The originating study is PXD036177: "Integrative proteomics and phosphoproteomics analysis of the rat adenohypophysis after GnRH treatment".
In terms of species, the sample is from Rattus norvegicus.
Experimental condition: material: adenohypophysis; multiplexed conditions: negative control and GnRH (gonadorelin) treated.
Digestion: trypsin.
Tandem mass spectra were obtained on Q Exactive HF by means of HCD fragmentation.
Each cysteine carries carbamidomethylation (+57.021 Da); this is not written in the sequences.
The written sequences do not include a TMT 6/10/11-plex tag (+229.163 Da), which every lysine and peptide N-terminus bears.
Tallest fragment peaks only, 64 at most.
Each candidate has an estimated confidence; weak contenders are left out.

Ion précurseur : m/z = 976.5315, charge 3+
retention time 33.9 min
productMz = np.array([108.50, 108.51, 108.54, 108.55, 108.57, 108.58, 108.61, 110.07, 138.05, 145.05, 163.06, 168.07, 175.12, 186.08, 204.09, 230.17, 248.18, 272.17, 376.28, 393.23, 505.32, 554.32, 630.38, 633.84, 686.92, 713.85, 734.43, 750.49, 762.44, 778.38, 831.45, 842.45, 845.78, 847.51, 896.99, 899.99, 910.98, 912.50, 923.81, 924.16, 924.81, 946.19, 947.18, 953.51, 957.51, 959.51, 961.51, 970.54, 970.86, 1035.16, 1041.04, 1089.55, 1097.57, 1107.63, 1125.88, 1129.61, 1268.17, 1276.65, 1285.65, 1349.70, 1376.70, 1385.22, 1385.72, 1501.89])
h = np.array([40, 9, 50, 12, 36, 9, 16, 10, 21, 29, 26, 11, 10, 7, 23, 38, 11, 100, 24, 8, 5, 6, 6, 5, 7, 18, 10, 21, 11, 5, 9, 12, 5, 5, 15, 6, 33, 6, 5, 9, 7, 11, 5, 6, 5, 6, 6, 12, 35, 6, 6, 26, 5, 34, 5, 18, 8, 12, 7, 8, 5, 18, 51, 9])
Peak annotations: -
Candidates: unidentified